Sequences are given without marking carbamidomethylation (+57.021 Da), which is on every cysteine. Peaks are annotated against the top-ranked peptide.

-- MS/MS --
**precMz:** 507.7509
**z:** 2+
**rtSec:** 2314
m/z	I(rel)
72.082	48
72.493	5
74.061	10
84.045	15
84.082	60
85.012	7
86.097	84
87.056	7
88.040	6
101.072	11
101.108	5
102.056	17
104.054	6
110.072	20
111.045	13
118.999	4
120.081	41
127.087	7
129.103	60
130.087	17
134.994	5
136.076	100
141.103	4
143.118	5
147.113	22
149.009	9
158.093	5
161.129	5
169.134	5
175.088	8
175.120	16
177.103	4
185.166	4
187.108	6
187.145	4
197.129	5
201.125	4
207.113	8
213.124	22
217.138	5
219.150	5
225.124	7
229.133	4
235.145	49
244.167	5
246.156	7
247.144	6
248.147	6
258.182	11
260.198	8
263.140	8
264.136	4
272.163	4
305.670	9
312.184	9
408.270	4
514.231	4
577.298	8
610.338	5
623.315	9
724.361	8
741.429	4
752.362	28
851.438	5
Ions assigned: no assignments
Potential peptides: unknown

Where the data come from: Species in the dataset: Candidatus Kuenenia stuttgartensis and Candidatus Brocadia sapporoensis. Conditions of this sample: material: enrichment culture biomass. Proteins were digested with trypsin. Acquired on Q Exactive with HCD.